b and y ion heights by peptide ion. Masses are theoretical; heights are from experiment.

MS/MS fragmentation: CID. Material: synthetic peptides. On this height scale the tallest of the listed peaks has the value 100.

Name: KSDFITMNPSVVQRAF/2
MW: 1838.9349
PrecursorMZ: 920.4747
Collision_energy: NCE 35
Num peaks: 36
331.161 6 b3+
393.224 7 y3+
452.256 1 y8++
469.226 1 b8++
478.230 3 b4+
509.277 1 y9++
521.283 15 y4+
561.268 1 b10++
591.314 18 b5+
620.352 39 y5+
625.322 1 y11++
660.337 2 b12++
692.361 9 b6+
719.420 9 y6+
724.366 2 b13++
755.398 6 y13++
802.417 18 b14++
806.452 12 y7+
823.402 33 b7+
837.935 27 b15++
856.427 8 y15++
903.505 100 y8+
937.445 18 b8+
1017.548 76 y9+
1034.498 3 b9+
1121.530 4 b10+
1148.588 41 y10+
1220.598 17 b11+
1249.636 88 y11+
1319.666 12 b12+
1362.720 19 y12+
1447.725 6 b13+
1509.788 21 y13+
1603.826 1 b14+
1624.815 8 y14+
1711.847 9 y15+

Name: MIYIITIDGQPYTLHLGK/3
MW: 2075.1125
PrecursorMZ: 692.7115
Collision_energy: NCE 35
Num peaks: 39
204.134 1 y2+
227.642 1 y4++
245.132 12 b2+
284.184 1 y5++
317.218 1 y3+
334.708 1 y6++
408.195 18 b3+
416.240 1 y7++
454.277 2 y4+
464.766 9 y8++
521.279 16 b4+
528.795 1 y9++
557.306 7 y10++
567.361 1 y5+
614.820 21 y11++
634.363 13 b5+
668.409 2 y6+
671.362 16 y12++
721.886 40 y13++
735.411 6 b6+
778.428 100 y14++
831.472 3 y7+
848.495 2 b7+
880.458 1 b15++
928.525 12 y8+
937.000 1 b16++
963.522 2 b8+
965.511 1 b17++
1020.543 1 b9+
1056.584 1 y9+
1113.605 3 y10+
1148.602 1 b10+
1228.632 2 y11+
1245.655 1 b11+
1341.716 1 y12+
1408.718 1 b12+
1442.764 1 y13+
1555.848 1 y14+
1759.909 1 b15+

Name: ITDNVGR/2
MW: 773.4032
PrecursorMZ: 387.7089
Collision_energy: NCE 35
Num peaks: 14
175.119 1 y1+
215.139 36 b2+
223.130 1 y4++
232.140 15 y2+
280.643 1 y5++
330.166 3 b3+
331.167 11 y6++
331.209 11 y3+
444.209 2 b4+
445.252 11 y4+
543.277 5 b5+
560.279 100 y5+
600.299 1 b6+
661.326 40 y6+

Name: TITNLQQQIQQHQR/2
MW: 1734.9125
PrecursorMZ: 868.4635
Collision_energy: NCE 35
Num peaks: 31
303.178 14 y2+
316.187 1 b3+
430.230 3 b4+
440.236 40 y3+
469.252 1 y7++
533.281 2 y8++
543.314 12 b5+
568.295 45 y4+
597.310 3 y9++
653.852 17 y10++
671.372 5 b6+
696.354 86 y5+
710.874 34 y11++
717.378 1 b12++
761.398 100 y12++
781.408 6 b13++
799.431 5 b7+
809.438 53 y6+
817.940 3 y13++
927.489 8 b8+
937.496 52 y7+
1040.573 14 b9+
1065.555 67 y8+
1168.632 7 b10+
1193.613 56 y9+
1296.691 8 b11+
1306.698 11 y10+
1420.740 5 y11+
1433.750 19 b12+
1521.788 5 y12+
1561.808 16 b13+

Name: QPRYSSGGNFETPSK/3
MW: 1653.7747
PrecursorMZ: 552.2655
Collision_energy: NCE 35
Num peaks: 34
166.102 1 y3++
226.119 12 b2+
234.145 13 y2+
273.145 5 b4++
281.148 3 y5++
331.198 48 y3+
354.682 40 y6++
360.177 5 b6++
382.220 5 b3+
411.703 18 y7++
432.245 73 y4+
440.214 14 y8++
468.725 27 y9++
474.220 7 b9++
512.241 19 y10++
545.283 1 b4+
547.754 16 b10++
555.757 1 y11++
561.288 100 y5+
612.276 12 b11++
632.315 15 b5+
637.288 5 y12++
708.356 68 y6+
711.326 2 b13++
715.339 23 y13++
719.347 9 b6+
763.865 17 y14++
776.369 4 b7+
822.399 11 y7+
833.390 8 b8+
879.421 5 y8+
936.442 7 y9+
947.433 16 b9+
1023.474 4 y10+

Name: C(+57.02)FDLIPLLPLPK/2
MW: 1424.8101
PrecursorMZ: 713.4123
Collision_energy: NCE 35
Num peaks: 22
244.166 2 y2+
308.106 2 b2+
357.250 1 y3+
423.133 9 b3+
454.302 9 y4+
502.349 1 y9++
536.217 14 b4+
567.386 3 y5+
633.397 1 y11++
649.301 45 b5+
680.471 1 y6+
746.354 1 b6+
777.523 100 y7+
859.438 2 b7+
890.607 15 y8+
972.522 7 b8+
1003.691 3 y9+
1069.575 1 b9+
1118.718 6 y10+
1182.659 3 b10+
1265.787 1 y11+
1279.712 1 b11+

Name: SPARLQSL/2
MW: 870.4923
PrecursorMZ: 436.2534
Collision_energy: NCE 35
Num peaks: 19
132.102 6 y1+
185.092 8 b2+
206.619 1 b4++
219.134 61 y2+
256.129 4 b3+
263.161 1 b5++
327.190 10 b6++
344.211 1 y6++
347.193 5 y3+
370.706 46 b7++
392.737 31 y7++
412.230 12 b4+
460.277 5 y4+
525.314 15 b5+
616.378 7 y5+
653.373 100 b6+
687.415 21 y6+
740.405 16 b7+
784.468 1 y7+

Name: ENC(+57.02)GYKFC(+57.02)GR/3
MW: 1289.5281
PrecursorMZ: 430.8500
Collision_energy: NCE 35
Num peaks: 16
175.119 1 y1+
196.589 2 y3++
232.140 7 y2+
244.093 2 b2+
270.123 7 y4++
334.171 100 y5++
392.171 20 y3+
404.123 2 b3+
415.703 29 y6++
444.213 53 y7++
450.189 2 b7++
524.229 21 y8++
539.240 11 y4+
581.250 1 y9++
624.208 1 b5+
899.372 1 b7+

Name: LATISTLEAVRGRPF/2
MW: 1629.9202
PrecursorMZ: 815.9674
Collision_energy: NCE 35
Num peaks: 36
263.139 7 y2+
286.176 5 b3+
399.260 1 b4+
401.738 6 y7++
419.240 2 y3+
466.259 1 y8++
476.262 17 y4+
486.292 2 b5+
522.801 5 y9++
573.325 5 y10++
578.340 1 b11++
587.340 3 b6+
616.841 6 y11++
632.363 4 y5+
673.383 7 y12++
684.902 100 b13++
700.424 1 b7+
723.907 14 y13++
731.431 3 y6+
733.428 18 b14++
759.425 8 y14++
802.468 16 y7+
829.467 1 b8+
900.504 2 b9+
931.511 4 y8+
999.572 1 b10+
1044.595 2 y9+
1145.643 3 y10+
1155.673 16 b11+
1212.695 3 b12+
1232.675 5 y11+
1345.759 1 y12+
1368.796 2 b13+
1446.806 1 y13+
1465.849 1 b14+
1517.844 1 y14+

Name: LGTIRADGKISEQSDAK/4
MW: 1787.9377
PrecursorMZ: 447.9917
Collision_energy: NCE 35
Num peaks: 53
147.113 1 y1+
167.092 1 y3++
171.113 3 b2+
210.608 1 y4++
218.150 22 y2+
271.176 1 b5++
272.160 1 b3+
274.637 1 y5++
304.847 1 b9+++
306.695 1 b6++
333.177 1 y3+
335.845 1 y9+++
339.159 1 y6++
342.542 1 b10+++
364.208 1 b7++
371.552 1 b11+++
382.675 1 y7++
385.245 1 b4+
393.195 1 y11+++
414.566 2 b12+++
416.874 1 y12+++
420.209 2 y4+
439.217 16 y8++
456.767 1 b9++
468.907 3 y13+++
486.263 2 b14+++
503.264 1 y9++
506.602 7 y14+++
513.309 16 b10++
524.606 23 b15+++
531.775 6 y10++
540.285 56 y15+++
548.267 4 y5+
548.285 4 b16+++
556.825 1 b11++
559.292 100 y16+++
589.288 1 y11++
612.383 1 b6+
621.346 1 b12++
624.807 1 y12++
677.310 1 y6+
685.375 1 b13++
702.857 1 y13++
727.410 1 b7+
728.891 1 b14++
759.400 1 y14++
764.342 1 y7+
784.431 1 b8+
786.405 1 b15++
877.426 1 y8+
912.526 1 b9+
1005.521 1 y9+
1062.543 1 y10+

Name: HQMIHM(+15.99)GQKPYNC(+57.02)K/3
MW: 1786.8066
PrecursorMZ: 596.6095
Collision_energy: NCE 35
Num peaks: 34
199.086 1 b3++
211.097 1 y3++
266.125 18 b2+
307.143 10 y2+
324.158 11 b5++
397.675 10 b6++
405.202 4 y6++
421.186 4 y3+
426.186 4 b7++
469.232 2 y7++
490.215 17 b8++
510.249 15 b4+
554.263 25 b9++
571.260 25 y9++
584.250 28 y4+
639.790 17 y10++
647.308 15 b5+
681.302 48 y5+
684.321 5 b11++
696.332 16 y11++
741.342 4 b12++
761.852 100 y12++
794.344 24 b6+
809.397 12 y6+
821.358 10 b13++
825.881 61 y13++
851.365 4 b7+
937.456 1 y7+
979.424 4 b8+
994.477 9 y8+
1107.519 1 b9+
1141.513 1 y9+
1278.572 1 y10+
1367.635 1 b11+